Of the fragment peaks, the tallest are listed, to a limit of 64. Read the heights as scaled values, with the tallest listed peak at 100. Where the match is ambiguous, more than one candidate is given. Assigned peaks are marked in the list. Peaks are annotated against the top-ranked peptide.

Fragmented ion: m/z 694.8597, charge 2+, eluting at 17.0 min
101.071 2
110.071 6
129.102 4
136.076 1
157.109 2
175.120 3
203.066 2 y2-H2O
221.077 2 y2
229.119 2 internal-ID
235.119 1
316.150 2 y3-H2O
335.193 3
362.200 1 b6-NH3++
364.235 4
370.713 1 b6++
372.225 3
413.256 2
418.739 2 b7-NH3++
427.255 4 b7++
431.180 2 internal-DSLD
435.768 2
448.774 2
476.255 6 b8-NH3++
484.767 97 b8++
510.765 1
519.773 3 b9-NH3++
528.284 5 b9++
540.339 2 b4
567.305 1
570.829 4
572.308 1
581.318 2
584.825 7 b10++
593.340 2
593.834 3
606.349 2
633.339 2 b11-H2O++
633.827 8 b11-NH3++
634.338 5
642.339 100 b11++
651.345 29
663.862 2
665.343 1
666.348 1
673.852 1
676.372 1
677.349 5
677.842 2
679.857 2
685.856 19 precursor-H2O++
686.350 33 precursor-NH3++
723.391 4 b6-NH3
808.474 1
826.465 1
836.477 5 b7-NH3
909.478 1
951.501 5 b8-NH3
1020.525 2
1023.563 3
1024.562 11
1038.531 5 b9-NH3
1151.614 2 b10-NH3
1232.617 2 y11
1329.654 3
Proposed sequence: RINREAIDSLDS
Confidence: very strong, 99%
Runners-up: -
Molecular formula: C56H97N19O22; Monoisotopic mass: 1387.7056 Da; Precursor mass error: -0.5 ppm; Bond coverage: 8 of 11; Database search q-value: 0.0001; Measured neutral mass: 1387.705 Da

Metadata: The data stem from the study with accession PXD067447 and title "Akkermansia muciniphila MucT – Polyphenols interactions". The biological source of the sample is Akkermansia muciniphila ATCC BAA-835. Proteins were proteolysed with trypsin. Fragmentation: HCD; instrument: Orbitrap Exploris 480.